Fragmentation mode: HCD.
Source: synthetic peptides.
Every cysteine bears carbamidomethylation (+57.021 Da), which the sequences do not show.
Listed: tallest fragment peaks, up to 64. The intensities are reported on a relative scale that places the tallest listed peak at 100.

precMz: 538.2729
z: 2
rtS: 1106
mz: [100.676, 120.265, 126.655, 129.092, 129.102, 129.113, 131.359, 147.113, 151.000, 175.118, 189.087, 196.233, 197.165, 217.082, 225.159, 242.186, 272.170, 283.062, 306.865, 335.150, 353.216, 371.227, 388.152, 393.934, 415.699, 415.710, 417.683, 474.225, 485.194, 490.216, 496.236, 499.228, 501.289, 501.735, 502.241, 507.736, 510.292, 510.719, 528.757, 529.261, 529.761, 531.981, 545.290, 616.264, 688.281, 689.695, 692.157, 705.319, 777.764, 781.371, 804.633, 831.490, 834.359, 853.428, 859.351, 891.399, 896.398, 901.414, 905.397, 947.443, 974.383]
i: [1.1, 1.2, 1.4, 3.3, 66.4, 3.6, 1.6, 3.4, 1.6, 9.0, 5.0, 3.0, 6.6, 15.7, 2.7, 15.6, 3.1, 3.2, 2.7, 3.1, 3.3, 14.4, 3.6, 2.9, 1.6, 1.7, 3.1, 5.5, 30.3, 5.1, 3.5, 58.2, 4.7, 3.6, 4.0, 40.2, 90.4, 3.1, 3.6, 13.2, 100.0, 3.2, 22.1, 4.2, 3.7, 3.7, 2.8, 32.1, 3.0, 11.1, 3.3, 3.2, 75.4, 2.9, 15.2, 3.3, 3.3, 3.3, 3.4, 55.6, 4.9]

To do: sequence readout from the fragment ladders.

The uncharged mass of the precursor at m/z 538.2729 (2+) is 1074.531 Da.

y ions read from the C-terminal end; the starting point is water plus a proton (19.018):
y1 175.118: +156.100 = R
y2 335.150: +160.032 = C(+57.02)
y4 545.290: +210.140 = a gap consistent with L/I + P
y5 705.319: +160.029 = C(+57.02)
y6 834.359: +129.040 = E
y7 947.443: +113.084 = L/I
Step from the last y ion to MH+: 128.10 = K

The b ions, taken from the N-terminus, build up from a proton (1.007):
b2 242.186: +241.179 = a gap consistent with K + L/I
b3 371.227: +129.041 = E
b? 901.414: +530.187 = a gap, not read here
Step from the final b ion to the whole peptide (MH+ - H2O): 156.11 = R

These singly charged ions give only part of the sequence: KLEC<gap 210.140>CR. Mass does not tell L from I, so L stands for either.

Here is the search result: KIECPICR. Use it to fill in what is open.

Gap 210.140 -> PI (210.137)
Total: 1074.531 Da calculated, 1074.531 Da from the precursor.

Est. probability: 0.99
Peak identities:
y1: 175.118
y2: 335.150
y4: 545.290
y5: 705.319
y6: 834.359
y6 2+: 417.683
y7: 947.443
y7 2+: 474.225
b2: 242.186
b3: 371.227
b7: 901.414
y5-NH3: 688.281
b2-NH3: 225.159
b3-H2O: 353.216
precursor-H2O 2+: 529.261
precursor-NH3 2+: 529.761
immonium R: 129.113